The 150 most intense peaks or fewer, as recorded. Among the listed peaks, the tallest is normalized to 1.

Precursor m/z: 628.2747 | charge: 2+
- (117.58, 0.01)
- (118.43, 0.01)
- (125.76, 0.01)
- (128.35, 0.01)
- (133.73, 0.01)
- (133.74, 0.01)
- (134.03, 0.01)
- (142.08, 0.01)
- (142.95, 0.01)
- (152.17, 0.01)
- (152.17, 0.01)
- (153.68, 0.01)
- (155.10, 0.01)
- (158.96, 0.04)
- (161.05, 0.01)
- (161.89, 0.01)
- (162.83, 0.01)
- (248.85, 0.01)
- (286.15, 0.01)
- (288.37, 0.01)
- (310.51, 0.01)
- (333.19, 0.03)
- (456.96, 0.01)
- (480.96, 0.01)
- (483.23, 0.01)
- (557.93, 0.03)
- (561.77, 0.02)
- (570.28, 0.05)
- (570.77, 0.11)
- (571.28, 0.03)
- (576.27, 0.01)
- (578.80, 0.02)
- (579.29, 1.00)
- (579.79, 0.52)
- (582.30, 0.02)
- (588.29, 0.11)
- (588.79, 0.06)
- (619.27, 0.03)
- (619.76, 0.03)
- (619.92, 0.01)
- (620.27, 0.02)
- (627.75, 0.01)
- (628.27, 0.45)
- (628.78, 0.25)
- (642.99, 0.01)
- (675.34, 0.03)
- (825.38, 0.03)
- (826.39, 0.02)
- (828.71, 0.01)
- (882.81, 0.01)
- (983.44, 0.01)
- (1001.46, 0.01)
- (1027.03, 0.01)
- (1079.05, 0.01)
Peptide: REQS(ph)VNETGR (confidence 99%)
Mods: phosphorylation on S4
Elemental formula: C45H79N18O22P
Explained intensity: 78%
Bond coverage: 4 of 9
Peak assignments:
286.15 → b2
333.19 → y3
483.23 → b4-H3PO4
576.27 → y5
579.29 → prec-H3PO4²⁺
579.79 → prec-H3PO4²⁺+i
582.30 → b5-H3PO4
619.27 → prec-H2O²⁺
619.76 → prec-H2O²⁺+i
620.27 → prec-H2O²⁺+2i
628.27 → prec²⁺
628.78 → prec²⁺+i
675.34 → y6
825.38 → b7-H3PO4
826.39 → b7-H3PO4+i
983.44 → b9-H3PO4
1001.46 → y9-H3PO4

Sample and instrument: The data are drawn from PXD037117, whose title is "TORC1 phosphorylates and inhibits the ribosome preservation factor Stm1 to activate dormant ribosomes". Species listed for the study: Saccharomyces cerevisiae and Homo sapiens. Recorded for this sample: extract: phosphopeptides (Fe(III)-IMAC enrichment). The data come from Orbitrap Fusion Lumos.